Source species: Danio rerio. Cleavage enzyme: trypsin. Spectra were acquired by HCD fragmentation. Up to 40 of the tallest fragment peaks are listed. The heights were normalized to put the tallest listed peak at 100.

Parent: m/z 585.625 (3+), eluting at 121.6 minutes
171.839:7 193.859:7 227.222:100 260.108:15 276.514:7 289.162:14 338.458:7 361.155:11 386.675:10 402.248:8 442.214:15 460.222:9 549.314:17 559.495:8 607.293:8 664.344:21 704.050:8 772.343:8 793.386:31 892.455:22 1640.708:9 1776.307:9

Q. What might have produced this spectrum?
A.
1. MQTVFQQVEDFINR (prob. 0.99)

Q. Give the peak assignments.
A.
y6+	793.39
y7+	892.46
y5+	664.34
y4+	549.31
b4-H2O+	442.21
b2+	260.11
y2+	289.16
b3+	361.16
b4+	460.22
b5+	607.29
y3+	402.25

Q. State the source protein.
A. Origin recognition complex subunit 3 (orc3, F1QP75), residues 479 to 492.

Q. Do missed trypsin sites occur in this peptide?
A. No, none.

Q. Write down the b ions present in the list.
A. b2, b3, b4 and b5.